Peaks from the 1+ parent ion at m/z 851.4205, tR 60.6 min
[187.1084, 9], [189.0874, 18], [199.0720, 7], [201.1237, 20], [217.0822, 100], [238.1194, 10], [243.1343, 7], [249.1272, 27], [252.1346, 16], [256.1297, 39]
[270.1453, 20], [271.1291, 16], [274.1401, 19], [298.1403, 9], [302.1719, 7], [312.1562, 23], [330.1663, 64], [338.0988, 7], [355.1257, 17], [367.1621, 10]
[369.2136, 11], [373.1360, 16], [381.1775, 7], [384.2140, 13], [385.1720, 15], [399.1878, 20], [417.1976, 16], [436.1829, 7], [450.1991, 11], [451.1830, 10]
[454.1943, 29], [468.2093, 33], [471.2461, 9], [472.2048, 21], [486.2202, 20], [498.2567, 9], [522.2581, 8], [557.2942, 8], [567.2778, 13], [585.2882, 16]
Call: SEISSVMV
Chance of being right: 98%
Lower-ranked matches: -
PTMs: none
Intensity explained: 53%
Protein's organism: Homo sapiens
Order not shown by the fragments: S1-E2, S5-V6, M7-V8
Peaks accounted for: 187.1084 int. SV; 189.0874 a2; 201.1237 int. IS; 217.0822 b2; 243.1343 int. EI; 249.1272 y2; 256.1297 int. SSV-H2O; 274.1401 int. SSV; 302.1719 a3; 330.1663 b3; 399.1878 b4-H2O; 417.1976 b4; 486.2202 b5-H2O; 522.2581 y5; 585.2882 b6-H2O

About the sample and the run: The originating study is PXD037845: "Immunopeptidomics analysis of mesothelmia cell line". organism=Homo sapiens. The spectra come from peptides that were not subjected to protease digestion. Spectra from Orbitrap Fusion.